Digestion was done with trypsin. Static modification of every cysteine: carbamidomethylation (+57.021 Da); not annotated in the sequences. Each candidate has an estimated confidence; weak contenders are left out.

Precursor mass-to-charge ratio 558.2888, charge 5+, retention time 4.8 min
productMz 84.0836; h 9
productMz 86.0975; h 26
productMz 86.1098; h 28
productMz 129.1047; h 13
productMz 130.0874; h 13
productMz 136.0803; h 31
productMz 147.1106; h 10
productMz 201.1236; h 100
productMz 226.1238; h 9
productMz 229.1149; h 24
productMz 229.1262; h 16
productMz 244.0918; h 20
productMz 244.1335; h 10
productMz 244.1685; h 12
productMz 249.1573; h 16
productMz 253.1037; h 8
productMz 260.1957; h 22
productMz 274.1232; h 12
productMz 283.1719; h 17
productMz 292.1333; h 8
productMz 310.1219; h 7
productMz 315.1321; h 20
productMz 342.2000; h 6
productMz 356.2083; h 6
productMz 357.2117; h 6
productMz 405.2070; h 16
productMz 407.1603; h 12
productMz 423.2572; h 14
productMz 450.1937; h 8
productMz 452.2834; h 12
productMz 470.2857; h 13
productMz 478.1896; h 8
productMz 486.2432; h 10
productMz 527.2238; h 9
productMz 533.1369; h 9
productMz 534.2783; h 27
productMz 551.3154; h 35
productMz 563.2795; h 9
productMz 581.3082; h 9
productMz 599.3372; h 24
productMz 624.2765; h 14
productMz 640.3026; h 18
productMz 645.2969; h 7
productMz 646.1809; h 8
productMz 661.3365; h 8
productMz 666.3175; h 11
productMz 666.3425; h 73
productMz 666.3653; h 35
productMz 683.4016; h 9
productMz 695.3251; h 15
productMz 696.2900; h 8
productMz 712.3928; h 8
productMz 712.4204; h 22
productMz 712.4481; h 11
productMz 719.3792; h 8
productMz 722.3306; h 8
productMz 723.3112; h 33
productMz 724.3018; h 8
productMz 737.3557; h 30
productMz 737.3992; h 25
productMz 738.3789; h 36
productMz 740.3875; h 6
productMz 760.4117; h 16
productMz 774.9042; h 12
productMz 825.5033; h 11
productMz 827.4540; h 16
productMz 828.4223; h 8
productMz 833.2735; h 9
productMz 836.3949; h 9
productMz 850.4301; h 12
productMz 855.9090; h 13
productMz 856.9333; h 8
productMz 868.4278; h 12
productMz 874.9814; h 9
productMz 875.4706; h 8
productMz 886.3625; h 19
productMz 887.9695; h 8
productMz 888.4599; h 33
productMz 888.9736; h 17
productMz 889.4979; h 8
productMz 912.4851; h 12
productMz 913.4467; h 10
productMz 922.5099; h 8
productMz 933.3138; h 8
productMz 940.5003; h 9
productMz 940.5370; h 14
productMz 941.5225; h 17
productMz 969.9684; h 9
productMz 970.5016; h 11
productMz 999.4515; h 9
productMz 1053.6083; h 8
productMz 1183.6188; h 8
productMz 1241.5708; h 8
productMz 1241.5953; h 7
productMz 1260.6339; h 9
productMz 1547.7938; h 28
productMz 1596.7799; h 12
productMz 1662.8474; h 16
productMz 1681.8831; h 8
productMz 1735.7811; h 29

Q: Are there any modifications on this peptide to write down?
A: No.

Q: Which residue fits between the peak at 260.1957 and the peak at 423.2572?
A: The residue matching the gap of 163.0615 is tyrosine (Y), residue mass 163.0633.

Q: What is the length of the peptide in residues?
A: 24 amino acid residues.

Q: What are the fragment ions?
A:
ion	m/z
y1 +K	147.1106
y2 +I	260.1957
y3 +Y	423.2572
y4 +Q	551.3154
y5 +D	666.3425
y10	1183.6188
b2 +DI	229.1149
b3 +L	342.2000
b7	827.4540
b8 +L	940.5370
b9 +I	1053.6083
b16^2	887.9695
y1-NH3	130.0874
y4-NH3	534.2783
y6-H2O	719.3792
b8-H2O	922.5099
a2	201.1236
int(LDK)	357.2117
int(ADQY)	478.1896
imm L/I	86.0975

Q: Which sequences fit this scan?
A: DILDKIELIGNENHGLYLADQYIK (0.99)

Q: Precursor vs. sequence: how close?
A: Referenced to the computed m/z of 558.2971, the error is -14.8 ppm.

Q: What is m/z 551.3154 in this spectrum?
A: The signal at m/z 551.3154 is annotated y4: the last 4 residues (QYIK), charge 1+.

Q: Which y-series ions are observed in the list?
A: y1, y2, y3, y4, y5 and y10.